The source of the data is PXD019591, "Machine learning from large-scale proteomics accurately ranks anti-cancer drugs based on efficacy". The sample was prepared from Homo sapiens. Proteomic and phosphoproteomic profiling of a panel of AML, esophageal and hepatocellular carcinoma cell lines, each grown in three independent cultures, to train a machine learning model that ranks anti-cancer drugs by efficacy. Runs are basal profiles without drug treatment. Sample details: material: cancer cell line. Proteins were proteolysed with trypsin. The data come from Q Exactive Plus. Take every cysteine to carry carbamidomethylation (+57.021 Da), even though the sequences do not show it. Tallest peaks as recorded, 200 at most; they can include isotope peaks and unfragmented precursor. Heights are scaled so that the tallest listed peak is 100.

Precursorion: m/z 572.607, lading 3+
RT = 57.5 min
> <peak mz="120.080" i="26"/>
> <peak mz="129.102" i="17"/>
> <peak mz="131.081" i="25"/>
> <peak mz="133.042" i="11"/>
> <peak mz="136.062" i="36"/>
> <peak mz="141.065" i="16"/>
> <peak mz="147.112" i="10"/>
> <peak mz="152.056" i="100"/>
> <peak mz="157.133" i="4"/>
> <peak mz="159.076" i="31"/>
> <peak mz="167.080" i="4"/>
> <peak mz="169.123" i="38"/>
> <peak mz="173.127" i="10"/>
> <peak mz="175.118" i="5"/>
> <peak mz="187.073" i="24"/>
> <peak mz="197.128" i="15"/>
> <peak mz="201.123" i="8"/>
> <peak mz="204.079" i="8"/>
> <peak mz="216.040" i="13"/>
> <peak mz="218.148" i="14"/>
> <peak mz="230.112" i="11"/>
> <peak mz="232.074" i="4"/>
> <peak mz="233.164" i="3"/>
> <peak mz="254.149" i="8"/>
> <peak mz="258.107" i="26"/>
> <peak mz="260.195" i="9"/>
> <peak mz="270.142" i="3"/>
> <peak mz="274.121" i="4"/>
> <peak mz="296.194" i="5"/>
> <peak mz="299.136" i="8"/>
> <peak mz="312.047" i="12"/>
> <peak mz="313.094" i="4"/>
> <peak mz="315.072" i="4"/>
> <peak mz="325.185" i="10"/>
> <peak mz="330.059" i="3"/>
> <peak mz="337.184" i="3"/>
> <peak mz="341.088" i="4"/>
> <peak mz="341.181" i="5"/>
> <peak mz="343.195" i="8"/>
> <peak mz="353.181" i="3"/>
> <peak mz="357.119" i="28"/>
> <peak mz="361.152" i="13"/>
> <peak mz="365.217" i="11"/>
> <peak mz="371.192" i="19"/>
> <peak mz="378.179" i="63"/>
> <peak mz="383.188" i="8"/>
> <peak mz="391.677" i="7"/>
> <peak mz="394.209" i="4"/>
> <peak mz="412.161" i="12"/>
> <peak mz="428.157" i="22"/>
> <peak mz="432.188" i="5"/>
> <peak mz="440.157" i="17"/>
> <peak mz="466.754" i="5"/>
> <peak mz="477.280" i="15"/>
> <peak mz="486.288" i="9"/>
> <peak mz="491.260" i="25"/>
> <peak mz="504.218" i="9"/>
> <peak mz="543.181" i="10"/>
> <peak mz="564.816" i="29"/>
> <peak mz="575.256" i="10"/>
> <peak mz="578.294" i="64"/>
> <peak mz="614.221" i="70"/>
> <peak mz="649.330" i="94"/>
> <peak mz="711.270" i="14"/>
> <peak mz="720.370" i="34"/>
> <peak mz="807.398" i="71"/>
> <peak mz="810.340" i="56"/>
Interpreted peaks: 147.112 y1, 218.148 y2, 378.179 y3, 491.260 y4, 578.294 y5, 649.330 y6, 720.370 y7, 807.398 y8, 187.073 b2, 258.107 b3, 371.192 b4, 614.221 b5, 711.270 b6, 810.340 b7, 129.102 y1-H2O, 201.123 y2-NH3, 361.152 y3-NH3, 353.181 b4-H2O, 159.076 a2, 230.112 a3, 343.195 a4, 197.128 int. PV, 204.079 int. CA-CO, 232.074 int. CA, 274.121 int. IC, 296.194 int. PVV, 313.094 int. Y[Phospho]P-CO, 341.088 int. Y[Phospho]P, 357.119 int. LY[Phospho], 428.157 int. ALY[Phospho], 432.188 int. ASIC, 440.157 int. Y[Phospho]PV, 543.181 int. DALY[Phospho], 133.042 C(cam) immonium, 216.040 Y(ph) immonium
Top candidate: ADALY[Phospho]PVVSAASICAK
Conf.: 0.99
Next best: nothing close
Modified residues: phosphorylation on Y5; Elemental formula: C72H119N18O26PS; Matched intensity: 65%; Bond coverage: 14 of 15; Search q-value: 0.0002; Source protein: Ribonuclease H2 subunit A (RNASEH2A, O75792); Residues: 168-183; Organism: Homo sapiens; Precursor neutral mass: 1714.799 Da; Residues whose order the peaks leave open: A1-D2